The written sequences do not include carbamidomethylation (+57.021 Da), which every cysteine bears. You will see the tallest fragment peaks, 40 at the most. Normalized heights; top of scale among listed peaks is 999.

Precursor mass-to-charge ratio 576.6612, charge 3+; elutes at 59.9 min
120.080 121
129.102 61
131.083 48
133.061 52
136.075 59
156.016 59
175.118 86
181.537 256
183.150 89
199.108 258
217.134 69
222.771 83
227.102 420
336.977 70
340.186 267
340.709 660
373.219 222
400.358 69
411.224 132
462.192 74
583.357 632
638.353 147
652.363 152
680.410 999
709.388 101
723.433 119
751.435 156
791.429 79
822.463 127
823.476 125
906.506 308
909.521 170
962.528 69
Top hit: LPELAAGVAPEPPLPTR [confident, 99%]
Formula: C79H130N20O23
Calculated mass: 1726.9618 Da
Error: +0.0 ppm
Intensity explained: 75%
Cleavages seen: 9 of 16
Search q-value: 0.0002
Protein match: Ras-interacting protein 1 (Rasip1, Q3U0S6)
Residues: 121-137
Order taken from the database: L1-E3, A5-G7, P10-E11, P13-L14, P15-T16
What each peak is: {"175.118": "y1", "183.150": "a2", "199.108": "int. PT", "227.102": "int. PE", "340.186": "b3", "340.709": "y6^2", "373.219": "y3", "411.224": "int. PELA", "583.357": "y5", "638.353": "y13^2", "652.363": "b7", "680.410": "y6", "751.435": "b8", "791.429": "y7-18", "822.463": "b9", "906.506": "y8"}

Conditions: This one is from Mus musculus. The protease used was trypsin. Instrument = LTQ Orbitrap Elite; fragmentation = HCD.